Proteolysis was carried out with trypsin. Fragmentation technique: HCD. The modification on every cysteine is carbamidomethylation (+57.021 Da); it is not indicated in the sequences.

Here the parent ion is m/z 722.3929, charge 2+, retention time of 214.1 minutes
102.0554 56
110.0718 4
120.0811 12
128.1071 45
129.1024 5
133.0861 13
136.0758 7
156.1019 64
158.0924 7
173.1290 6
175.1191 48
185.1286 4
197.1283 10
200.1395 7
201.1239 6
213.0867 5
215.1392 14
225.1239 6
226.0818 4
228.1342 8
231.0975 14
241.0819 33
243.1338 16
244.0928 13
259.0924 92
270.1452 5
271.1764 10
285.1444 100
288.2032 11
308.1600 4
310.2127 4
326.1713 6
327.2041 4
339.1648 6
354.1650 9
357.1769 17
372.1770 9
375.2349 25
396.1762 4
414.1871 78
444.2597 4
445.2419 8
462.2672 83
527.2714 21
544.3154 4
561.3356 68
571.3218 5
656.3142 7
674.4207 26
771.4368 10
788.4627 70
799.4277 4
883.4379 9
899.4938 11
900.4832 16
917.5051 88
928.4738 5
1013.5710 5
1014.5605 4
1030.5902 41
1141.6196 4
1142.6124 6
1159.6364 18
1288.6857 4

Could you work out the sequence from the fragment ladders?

The precursor appears at m/z 722.3929 with charge 2+; its neutral mass is 1442.771 Da.

The y series goes from the C-terminus, and its starting value is water plus a proton (19.018):
y1 175.1191: +156.1013 = R
y2 288.2032: +113.0841 = L/I
y3 375.2349: +87.0317 = S
y4 462.2672: +87.0323 = S
y5 561.3356: +99.0684 = V
y6 674.4207: +113.0851 = L/I
y7 788.4627: +114.0420 = N
y8 917.5051: +129.0424 = E
y9 1030.5902: +113.0851 = L/I
y10 1159.6364: +129.0462 = E
y11 1288.6857: +129.0493 = E
Taking the last y ion from MH+ leaves 155.09 = L/I with the terminal +42.01

Starting from a proton (1.007), the b series reads from the N-terminus:
b1 156.1019: +155.0946 = L/I with the terminal +42.01
b2 285.1444: +129.0425 = E
b3 414.1871: +129.0427 = E
b4 527.2714: +113.0843 = L/I
b5 656.3142: +129.0428 = E
b7 883.4379: +227.1237 = a gap that may be A + R, or L/I + N, or Q + V (this step gives no order)

The sequence assigned to this spectrum is [Acetyl]-LEELENLVSSLR, and its computed mass is 1442.762 Da. Note that the steps do not separate L from I.

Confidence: near certain, 99%
Fragment assignments: 285.1444 -> b2; 259.0924 -> int(EE); 917.5051 -> y8; 462.2672 -> y4; 414.1871 -> b3; 788.4627 -> y7; 561.3356 -> y5; 156.1019 -> b1; 102.0554 -> E immonium; 175.1191 -> y1; 128.1071 -> a1; 1030.5902 -> y9; 241.0819 -> int(EE-H2O); 674.4207 -> y6; 375.2349 -> y3; 527.2714 -> b4; 1159.6364 -> y10; 357.1769 -> int(LEN); 900.4832 -> y8-NH3; 243.1338 -> int(EL); 231.0975 -> int(EE-CO); 215.1392 -> int(EL-CO); 244.0928 -> int(EN); 899.4938 -> y8-H2O; 288.2032 -> y2; 271.1764 -> y2-NH3; 771.4368 -> y7-NH3; 883.4379 -> b7; 372.1770 -> int(EEL); 354.1650 -> int(EEL-H2O); 228.1342 -> int(NL); 445.2419 -> y4-NH3; 656.3142 -> b5; 200.1395 -> int(NL-CO); 158.0924 -> y1-NH3; 201.1239 -> int(SL); 225.1239 -> int(EL-H2O); 339.1648 -> int(LEN-H2O); 173.1290 -> int(SL-CO); 1142.6124 -> y10-NH3; 1013.5710 -> y9-NH3; 1288.6857 -> y11; 1141.6196 -> y10-H2O; 396.1762 -> b3-H2O; 327.2041 -> int(NLV); 226.0818 -> int(EN-H2O); 444.2597 -> y4-H2O